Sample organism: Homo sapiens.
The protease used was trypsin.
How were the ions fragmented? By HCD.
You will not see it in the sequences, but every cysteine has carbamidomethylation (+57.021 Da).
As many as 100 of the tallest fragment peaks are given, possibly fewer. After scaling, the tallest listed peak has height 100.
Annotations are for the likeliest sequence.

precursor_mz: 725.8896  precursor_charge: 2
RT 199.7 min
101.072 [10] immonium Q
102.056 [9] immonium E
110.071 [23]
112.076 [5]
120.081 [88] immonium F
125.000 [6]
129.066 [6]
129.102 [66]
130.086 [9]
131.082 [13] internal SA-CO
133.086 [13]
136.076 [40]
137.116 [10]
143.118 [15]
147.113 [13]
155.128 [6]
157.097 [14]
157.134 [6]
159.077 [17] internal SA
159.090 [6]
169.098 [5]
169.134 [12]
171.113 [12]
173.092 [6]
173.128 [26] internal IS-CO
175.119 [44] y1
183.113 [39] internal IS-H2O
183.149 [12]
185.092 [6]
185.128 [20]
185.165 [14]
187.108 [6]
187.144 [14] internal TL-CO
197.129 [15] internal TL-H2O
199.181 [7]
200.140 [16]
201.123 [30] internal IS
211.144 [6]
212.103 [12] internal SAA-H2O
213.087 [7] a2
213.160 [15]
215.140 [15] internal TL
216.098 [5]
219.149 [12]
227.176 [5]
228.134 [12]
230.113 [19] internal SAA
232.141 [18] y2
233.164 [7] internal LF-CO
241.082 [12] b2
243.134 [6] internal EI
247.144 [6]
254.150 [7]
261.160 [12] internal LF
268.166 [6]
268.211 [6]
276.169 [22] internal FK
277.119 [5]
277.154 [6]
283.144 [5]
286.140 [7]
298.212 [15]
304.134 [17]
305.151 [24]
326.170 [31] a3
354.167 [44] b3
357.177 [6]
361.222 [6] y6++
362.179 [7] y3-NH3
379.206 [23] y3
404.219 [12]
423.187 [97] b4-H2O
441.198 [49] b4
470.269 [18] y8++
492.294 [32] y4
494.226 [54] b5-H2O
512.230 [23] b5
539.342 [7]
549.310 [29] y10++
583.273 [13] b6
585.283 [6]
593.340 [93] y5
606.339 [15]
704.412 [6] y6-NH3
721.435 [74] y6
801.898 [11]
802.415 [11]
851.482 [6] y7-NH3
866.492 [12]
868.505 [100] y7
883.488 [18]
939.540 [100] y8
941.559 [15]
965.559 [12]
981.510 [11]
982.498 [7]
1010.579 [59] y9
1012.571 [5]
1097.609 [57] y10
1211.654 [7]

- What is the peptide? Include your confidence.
  [Gln->pyro-Glu]-QEISAAFKTLFGR
Reliability: 0.99

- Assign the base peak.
  Identity of m/z 939.540: y8 - the last 8 residues (AFKTLFGR), charge 1+.

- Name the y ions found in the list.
  y1, y2, y3, y4, y5, y6, y7, y8, y9 and y10.

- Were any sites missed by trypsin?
  1, after K8.